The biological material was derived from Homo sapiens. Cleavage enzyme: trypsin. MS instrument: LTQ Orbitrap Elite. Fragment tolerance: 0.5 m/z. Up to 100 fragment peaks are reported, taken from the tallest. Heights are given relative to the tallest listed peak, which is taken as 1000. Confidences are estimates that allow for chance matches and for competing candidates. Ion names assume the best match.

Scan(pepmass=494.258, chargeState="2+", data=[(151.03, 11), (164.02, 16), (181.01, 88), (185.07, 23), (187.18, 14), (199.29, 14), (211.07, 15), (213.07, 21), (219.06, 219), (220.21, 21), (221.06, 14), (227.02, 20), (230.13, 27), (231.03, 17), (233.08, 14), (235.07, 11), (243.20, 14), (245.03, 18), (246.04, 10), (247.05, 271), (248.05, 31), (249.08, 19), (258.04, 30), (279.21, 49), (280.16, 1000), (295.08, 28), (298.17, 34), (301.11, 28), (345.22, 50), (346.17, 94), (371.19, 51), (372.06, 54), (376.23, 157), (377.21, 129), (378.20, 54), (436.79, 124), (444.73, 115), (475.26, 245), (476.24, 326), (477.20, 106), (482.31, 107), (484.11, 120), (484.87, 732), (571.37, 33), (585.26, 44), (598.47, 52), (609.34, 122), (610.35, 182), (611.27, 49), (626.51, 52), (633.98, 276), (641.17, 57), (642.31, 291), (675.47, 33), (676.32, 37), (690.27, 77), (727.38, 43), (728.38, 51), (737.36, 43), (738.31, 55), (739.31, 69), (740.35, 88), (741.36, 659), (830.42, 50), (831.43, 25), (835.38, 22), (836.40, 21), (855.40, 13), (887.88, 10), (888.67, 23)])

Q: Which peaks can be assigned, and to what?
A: 219.06 -> a2+, 247.05 -> b2+, 280.16 -> y2-H2O+, 298.17 -> y2+, 346.17 -> b3+, 371.19 -> y7++, 444.73 -> y8++, 484.87 -> precursor-H2O++, 585.26 -> y5+, 642.31 -> y6+, 690.27 -> b7+, 741.36 -> y7+

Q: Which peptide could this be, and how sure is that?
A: VFVGGDDFK[Label:2H(4)]
Confidence in the match: 0.99

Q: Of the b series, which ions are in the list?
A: b2, b3 and b7.

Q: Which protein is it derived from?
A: Inositol-3-phosphate synthase 1 (ISYNA1, Q9NPH2), residues 297 to 305.

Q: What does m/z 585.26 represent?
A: m/z 585.26 corresponds to y5+, i.e. the last 5 residues (GDDFK), charge 1+.